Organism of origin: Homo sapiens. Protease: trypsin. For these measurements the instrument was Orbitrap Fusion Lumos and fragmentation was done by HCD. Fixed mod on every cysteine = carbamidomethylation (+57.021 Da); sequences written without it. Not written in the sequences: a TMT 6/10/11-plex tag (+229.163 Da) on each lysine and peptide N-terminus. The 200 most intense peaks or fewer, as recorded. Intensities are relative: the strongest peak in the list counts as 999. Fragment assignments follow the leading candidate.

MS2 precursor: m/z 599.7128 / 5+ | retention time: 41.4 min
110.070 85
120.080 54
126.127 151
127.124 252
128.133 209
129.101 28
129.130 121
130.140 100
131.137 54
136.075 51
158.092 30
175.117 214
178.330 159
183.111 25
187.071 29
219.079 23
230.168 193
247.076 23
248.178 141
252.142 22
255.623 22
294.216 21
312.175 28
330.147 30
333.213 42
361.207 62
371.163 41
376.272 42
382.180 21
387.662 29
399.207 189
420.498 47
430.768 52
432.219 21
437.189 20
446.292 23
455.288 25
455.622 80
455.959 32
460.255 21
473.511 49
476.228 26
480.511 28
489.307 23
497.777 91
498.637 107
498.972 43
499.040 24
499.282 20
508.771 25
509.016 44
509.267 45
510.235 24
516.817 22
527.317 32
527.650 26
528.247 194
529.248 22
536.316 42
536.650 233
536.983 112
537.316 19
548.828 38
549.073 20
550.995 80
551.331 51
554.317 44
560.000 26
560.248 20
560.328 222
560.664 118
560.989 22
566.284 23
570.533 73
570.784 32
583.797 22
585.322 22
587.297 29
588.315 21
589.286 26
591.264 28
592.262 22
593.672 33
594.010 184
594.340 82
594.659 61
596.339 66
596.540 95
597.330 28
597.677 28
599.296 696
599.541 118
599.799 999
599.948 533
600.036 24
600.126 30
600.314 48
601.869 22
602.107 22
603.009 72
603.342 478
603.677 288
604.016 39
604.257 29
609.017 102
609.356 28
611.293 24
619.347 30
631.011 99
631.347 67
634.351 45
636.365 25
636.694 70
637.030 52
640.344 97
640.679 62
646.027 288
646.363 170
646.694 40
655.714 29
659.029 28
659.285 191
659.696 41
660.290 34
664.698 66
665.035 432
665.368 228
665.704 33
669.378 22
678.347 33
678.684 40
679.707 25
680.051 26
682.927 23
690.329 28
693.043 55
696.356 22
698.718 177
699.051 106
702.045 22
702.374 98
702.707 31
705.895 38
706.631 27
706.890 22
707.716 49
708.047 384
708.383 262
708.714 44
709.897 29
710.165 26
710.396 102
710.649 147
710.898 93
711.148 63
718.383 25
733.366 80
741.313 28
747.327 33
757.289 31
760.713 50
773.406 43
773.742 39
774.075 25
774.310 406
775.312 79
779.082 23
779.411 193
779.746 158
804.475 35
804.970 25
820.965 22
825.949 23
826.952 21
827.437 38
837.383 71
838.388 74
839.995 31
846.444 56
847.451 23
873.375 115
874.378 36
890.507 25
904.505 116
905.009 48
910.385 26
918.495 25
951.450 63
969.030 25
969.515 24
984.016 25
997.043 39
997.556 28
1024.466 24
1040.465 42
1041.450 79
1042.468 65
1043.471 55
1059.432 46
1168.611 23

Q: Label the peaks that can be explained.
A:
b9+++	603.342
b11+++	665.035
y6+	774.310
b12+++	708.047
b9+++ 13C	603.677
b10+++	646.027
b12+++ 13C	708.383
tag reporter	127.124
b7+++	536.650
b11+++ 13C	665.368
b8+++	560.328
y1+	175.117
tag reporter	128.133
y4+	528.247
b14+++	779.411
cleaved tag	230.168
y5+	659.285
y3+	399.207
b10+++ 13C	646.363
b14+++ 13C	779.746
tag reporter	126.127
tag reporter	129.130
b8+++ 13C	560.664
b9++	904.505
y7+	873.375
b7+++ 13C	536.983
b6+++	498.637
tag reporter	130.140
immonium H	110.070
b5+++	455.622
y6+ 13C	775.312
tag reporter	131.137
immonium F	120.080
b3++	430.768
b9++ 13C	905.009
y9+	1059.432
b12+++ 13C2	708.714
b6+++ 13C	498.972
b10+++ 13C2	646.694
b11++	997.043
b9+++ 13C2	604.016
y7+ 13C	874.378
b7++	804.475
y5+ 13C	660.290
b11+++ 13C2	665.704
b5+++ 13C	455.959
b8++	839.995
y6-NH3+	757.289
y5++	330.147
y1-NH3+	158.092
y6++	387.662
internal GE	187.071
y2+	312.175
b7++ 13C	804.970
y4-H2O+	510.235
b5++	682.927
b14++	1168.611
y4-H2O++	255.623
y4+ 13C	529.248
b1++	294.216
y3-NH3+	382.180
y7++	437.189
b7+++ 13C2	537.316

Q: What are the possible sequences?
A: KLCFKENAEQGEVDMESHR, 0.99
Probably co-isolated: MPECYIR [z=2] - b3+ 587.297, y4+ 611.293, b4+ 747.327, y6+ 837.383, b5+ 910.385